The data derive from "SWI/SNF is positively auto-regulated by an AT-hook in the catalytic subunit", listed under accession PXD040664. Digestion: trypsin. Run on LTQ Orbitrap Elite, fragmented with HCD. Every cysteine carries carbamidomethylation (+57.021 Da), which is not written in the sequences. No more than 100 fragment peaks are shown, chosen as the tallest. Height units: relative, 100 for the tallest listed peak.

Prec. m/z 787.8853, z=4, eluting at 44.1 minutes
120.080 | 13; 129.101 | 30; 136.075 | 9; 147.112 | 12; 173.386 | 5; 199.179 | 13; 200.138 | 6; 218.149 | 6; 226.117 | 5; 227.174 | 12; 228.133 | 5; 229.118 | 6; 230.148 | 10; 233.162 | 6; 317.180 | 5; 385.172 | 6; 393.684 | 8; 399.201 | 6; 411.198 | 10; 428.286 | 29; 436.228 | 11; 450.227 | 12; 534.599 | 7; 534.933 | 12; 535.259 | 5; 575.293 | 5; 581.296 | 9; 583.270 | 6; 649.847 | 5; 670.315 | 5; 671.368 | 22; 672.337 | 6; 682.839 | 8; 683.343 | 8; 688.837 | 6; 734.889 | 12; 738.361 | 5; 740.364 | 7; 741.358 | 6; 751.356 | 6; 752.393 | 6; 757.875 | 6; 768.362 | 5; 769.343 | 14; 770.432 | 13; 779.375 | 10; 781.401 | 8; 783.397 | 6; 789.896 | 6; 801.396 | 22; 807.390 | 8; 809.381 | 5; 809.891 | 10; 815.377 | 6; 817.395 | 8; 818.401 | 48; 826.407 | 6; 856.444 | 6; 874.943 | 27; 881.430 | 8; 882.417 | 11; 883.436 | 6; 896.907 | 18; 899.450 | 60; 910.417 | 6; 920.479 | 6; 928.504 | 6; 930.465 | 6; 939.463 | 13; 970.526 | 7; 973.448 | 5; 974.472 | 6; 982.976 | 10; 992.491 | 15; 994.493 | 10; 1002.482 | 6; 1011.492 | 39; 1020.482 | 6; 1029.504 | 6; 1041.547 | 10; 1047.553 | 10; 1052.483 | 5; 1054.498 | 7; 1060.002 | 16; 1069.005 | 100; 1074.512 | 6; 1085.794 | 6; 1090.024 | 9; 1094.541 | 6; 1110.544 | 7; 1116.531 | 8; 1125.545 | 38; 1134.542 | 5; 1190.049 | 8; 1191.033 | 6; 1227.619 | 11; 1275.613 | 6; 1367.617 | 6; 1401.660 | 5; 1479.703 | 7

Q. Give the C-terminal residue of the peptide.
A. Residue: lysine (K).

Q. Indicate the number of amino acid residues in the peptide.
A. 30 residues in total.

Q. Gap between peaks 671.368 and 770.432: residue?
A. The distance between the peaks is 99.064, which fits the residue mass of valine (V), 99.068.

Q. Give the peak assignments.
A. 147.112 (y1 +K) | 218.149 (y2 +A) | 428.286 (y4 +PL) | 671.368 (y6 +NE) | 770.432 (y7 +V) | 970.526 (y9 +AE) | 1041.547 (y10 +A) | 1227.619 (y12 +GE) | 682.839 (y13^2+ +H) | 1479.703 (y14 +D) | 740.364 (y14^2+) | 789.896 (y15^2+ +V) | 818.401 (y16^2+ +G) | 874.943 (y17^2+ +I) | 939.463 (y18^2+ +E) | 982.976 (y19^2+ +S) | 1011.492 (y20^2+ +G) | 1069.005 (y21^2+ +N[Deamidated]) | 826.407 (y24^3+ +NII) | 230.148 (b2 +TK) | 317.180 (b3 +S) | 393.684 (b7^2+) | 899.450 (b8 +I) | 450.227 (b8^2+) | 1054.498 (b20^2+) | 1090.024 (b21^2+ +A) | 1125.545 (b22^2+ +A) | 1190.049 (b23^2+ +E) | 129.101 (y1-H2O) | 200.138 (y2-H2O) | 809.381 (y16-H2O^2+) | 809.891 (y16-NH3^2+) | 930.465 (y18-H2O^2+) | 974.472 (y19-NH3^2+) | 1002.482 (y20-H2O^2+) | 1060.002 (y21-H2O^2+) | 768.362 (b7-H2O) | 769.343 (b7-NH3) | 385.172 (b7-NH3^2+) | 881.430 (b8-H2O) | 882.417 (b8-NH3) | 1110.544 (b10-NH3) | 1116.531 (b22-H2O^2+) | 783.397 (precursor-H2O^4+) | 199.179 (II-CO internal) | 227.174 (II internal) | 228.133 (NI internal) | 229.118 (IN[Deamidated] internal) | 583.270 (PEENI internal) | 683.343 (y13^2+ isotope)

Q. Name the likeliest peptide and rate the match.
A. TKSPEENIIN[Deamidated]GSEIGVDHGEAAEVNEPLAK (prob. 0.99)

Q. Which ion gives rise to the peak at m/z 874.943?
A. m/z 874.943 is labelled y17^2+, which refers to the last 17 residues (IGVDHGEAAEVNEPLAK), charge 2+.

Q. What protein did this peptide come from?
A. Bud site selection protein 4 (BUD4, P47136), residues 500 to 529.

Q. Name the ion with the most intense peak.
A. m/z 1069.005 = y21^2+; the last 21 residues (NGSEIGVDHGEAAEVNEPLAK), charge 2+.

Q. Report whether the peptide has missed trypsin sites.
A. 1 in total, after K2.